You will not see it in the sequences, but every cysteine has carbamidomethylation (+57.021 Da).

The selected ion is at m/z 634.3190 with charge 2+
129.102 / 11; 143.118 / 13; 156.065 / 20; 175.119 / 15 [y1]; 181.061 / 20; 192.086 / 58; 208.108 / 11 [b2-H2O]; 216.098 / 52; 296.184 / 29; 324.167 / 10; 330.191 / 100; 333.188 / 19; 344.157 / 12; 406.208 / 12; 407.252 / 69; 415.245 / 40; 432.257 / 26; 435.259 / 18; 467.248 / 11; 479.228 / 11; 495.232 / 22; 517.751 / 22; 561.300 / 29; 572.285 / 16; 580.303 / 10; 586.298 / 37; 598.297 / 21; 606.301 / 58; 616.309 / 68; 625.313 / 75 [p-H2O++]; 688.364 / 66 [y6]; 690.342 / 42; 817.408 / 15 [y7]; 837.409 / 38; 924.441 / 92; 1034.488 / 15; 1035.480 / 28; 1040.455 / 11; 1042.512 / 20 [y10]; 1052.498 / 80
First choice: QPGPAEPELSSR, probability 90%
Mods: none; Precursor error: +2.4 ppm; Intensity explained: 15%; Bonds covered: 4 of 11; Protein: Signal peptidase I (lepB, P9WKA1); Protein positions: 12-23; Protein's organism: Mycobacterium tuberculosis; Measured neutral mass: 1266.623 Da; Stretches of unproven order: Q1-P2, G3-A5, P7-S11
Further peaks fit a co-eluting peptide: SQQSFEEVSAR/2 at m/z 634.30, with 216.098 [b2], 333.188 [y3], 344.157 [b3], 432.257 [y4], 561.300 [y5], 690.342 [y6], 837.409 [y7], 924.441 [y8], 1052.498 [y9]

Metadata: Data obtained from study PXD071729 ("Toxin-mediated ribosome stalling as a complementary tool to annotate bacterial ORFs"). Taxon: Mycobacterium tuberculosis H37Rv. Proteins were digested with trypsin. The data come from Orbitrap Eclipse.